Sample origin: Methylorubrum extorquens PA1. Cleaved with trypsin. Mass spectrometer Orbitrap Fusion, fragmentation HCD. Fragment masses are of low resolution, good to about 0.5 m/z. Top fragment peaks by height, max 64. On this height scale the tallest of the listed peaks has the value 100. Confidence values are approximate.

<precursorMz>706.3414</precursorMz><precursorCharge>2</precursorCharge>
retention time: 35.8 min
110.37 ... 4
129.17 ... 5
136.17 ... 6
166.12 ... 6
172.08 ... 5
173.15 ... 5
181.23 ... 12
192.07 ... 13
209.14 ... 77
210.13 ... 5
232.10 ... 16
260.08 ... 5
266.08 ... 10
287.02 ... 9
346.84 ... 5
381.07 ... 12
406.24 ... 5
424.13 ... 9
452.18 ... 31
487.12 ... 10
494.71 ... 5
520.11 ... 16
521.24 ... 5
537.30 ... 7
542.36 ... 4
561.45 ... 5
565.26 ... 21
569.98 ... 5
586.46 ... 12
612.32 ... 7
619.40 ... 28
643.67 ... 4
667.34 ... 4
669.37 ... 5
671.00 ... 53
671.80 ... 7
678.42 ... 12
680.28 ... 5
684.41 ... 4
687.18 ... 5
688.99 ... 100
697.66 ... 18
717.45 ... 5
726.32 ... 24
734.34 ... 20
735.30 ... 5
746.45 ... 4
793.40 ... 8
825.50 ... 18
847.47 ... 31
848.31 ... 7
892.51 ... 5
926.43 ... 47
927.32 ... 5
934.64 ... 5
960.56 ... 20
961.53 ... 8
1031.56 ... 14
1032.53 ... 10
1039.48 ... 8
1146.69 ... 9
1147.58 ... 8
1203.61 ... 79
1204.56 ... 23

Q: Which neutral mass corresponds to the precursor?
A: 1410.668 Da = 2 × (m/z − 1.00728).

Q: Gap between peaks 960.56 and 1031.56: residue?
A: They sit 71.00 apart, and that matches alanine (A) (residue mass 71.04).

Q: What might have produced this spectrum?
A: AHGDALLDVC[+57.0215]QGR
Est. probability: 99%

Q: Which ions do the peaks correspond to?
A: a2 = 181.23, b2-17 = 192.07, b2 = 209.14, y2 = 232.10, b3 = 266.08, b4 = 381.07, a5 or y7^2 = 424.13, b5 = 452.18, y4 = 520.11, y4 iso1 = 521.24, a6 = 537.30, b6 = 565.26, y5 = 619.40, y12^2 = 671.00, b7 = 678.42, prec-18^2 = 697.66, y6 = 734.34, y6 iso1 = 735.30, b8 = 793.40, y7 = 847.47, y7 iso1 = 848.31, b9 = 892.51, y8 = 960.56, y8 iso1 = 961.53, y9 = 1031.56, y9 iso1 = 1032.53, y10 = 1146.69, y10 iso1 = 1147.58, y11 = 1203.61, y11 iso1 = 1204.56

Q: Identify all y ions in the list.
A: y2, y4, y5, y6, y7, y8, y9, y10, y11 and y12.

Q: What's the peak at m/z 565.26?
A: Ion: b6. m/z: 565.26. Corresponds to the first 6 residues (AHGDAL), charge 1+.

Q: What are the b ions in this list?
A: b2, b3, b4, b5, b6, b7, b8 and b9.

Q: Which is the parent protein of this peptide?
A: CYTH domain-containing protein (TK0001_5342, A0A2N9AX98), residues 70 to 82 (other genes whose proteins hold it: 1).